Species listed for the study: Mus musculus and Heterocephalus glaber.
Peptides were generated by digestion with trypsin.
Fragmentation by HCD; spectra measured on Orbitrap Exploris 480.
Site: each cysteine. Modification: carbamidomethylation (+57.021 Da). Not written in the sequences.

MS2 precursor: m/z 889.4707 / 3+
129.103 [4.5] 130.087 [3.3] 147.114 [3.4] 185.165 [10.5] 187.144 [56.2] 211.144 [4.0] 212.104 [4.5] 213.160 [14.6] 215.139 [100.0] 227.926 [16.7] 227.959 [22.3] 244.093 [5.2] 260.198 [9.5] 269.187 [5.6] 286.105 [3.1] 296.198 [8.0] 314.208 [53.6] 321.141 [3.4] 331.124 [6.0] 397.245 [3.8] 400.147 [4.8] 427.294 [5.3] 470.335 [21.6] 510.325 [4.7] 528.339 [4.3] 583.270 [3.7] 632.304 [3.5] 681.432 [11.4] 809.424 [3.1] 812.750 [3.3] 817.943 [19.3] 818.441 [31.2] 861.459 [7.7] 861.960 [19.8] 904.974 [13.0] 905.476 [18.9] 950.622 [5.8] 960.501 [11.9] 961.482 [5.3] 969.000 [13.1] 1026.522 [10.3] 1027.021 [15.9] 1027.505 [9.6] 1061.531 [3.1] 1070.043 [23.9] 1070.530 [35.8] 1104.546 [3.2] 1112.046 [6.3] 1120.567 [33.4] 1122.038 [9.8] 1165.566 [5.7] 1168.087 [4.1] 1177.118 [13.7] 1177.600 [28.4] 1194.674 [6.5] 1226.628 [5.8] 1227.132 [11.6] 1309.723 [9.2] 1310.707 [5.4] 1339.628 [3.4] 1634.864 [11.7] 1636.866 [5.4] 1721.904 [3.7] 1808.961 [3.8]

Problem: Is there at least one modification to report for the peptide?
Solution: No modification to report.

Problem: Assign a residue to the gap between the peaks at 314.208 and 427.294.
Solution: The interval measures 113.086 and matches leucine or isoleucine (L/I), residue mass 113.084.

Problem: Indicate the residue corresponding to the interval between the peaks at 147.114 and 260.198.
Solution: The distance between the peaks is 113.084, which fits the residue mass of leucine or isoleucine (L/I), 113.084.

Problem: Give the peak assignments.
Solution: {"147.114": "y1+", "260.198": "y2+", "187.144": "y3++", "470.335": "y4+", "681.432": "y6+", "950.622": "y8+", "1194.674": "y10+", "1309.723": "y11+", "1634.864": "y14+", "817.943": "y14++", "1721.904": "y15+", "861.459": "y15++", "1808.961": "y16+", "904.974": "y16++", "969.000": "y17++", "1026.522": "y18++", "1070.043": "y19++", "1120.567": "y20++", "1177.118": "y21++", "1226.628": "y22++", "215.139": "b2+", "314.208": "b3+", "427.294": "b4+", "528.339": "b5+", "129.103": "y1-H2O+", "130.087": "y1-NH3+", "809.424": "y14-NH3++", "960.501": "y17-NH3++", "1061.531": "y19-NH3++", "1112.046": "y20-NH3++", "1168.087": "y21-H2O++", "296.198": "b3-H2O+", "510.325": "b5-H2O+", "185.165": "internal-LV-CO", "211.144": "internal-IP", "212.104": "internal-PN", "213.160": "internal-LV", "244.093": "internal-DQ", "331.124": "internal-SDQ", "818.441": "y14++ isotope", "905.476": "y16++ isotope", "1027.021": "y18++ isotope", "1227.132": "y22++ isotope"}

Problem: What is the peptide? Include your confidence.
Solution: TLVLTSDQSSPEVDEDRIPNPLLK
P(correct): 0.99

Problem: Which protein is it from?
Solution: Protein phosphatase 1 regulatory subunit 1A (Ppp1r1a, G5BID0, Heterocephalus glaber), residues 38 to 61.